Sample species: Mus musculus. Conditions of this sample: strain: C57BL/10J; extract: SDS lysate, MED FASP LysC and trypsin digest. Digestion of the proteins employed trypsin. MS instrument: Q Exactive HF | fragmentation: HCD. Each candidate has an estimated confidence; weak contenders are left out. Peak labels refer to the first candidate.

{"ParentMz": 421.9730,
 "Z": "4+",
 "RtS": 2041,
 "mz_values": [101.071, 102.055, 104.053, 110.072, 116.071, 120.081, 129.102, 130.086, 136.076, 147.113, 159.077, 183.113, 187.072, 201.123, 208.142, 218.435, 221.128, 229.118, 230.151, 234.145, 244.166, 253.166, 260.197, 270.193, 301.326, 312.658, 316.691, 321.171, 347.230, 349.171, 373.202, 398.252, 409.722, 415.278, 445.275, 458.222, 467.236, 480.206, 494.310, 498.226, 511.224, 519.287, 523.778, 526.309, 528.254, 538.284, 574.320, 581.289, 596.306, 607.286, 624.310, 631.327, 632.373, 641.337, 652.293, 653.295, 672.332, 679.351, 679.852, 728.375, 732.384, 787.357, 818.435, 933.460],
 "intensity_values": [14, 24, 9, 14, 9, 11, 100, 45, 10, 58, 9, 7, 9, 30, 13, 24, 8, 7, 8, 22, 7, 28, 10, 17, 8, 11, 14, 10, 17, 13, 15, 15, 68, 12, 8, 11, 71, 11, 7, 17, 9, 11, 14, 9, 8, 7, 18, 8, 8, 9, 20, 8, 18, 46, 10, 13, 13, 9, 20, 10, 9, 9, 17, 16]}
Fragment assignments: none
Rank 1: unidentified
Neutral mass: 1683.863 Da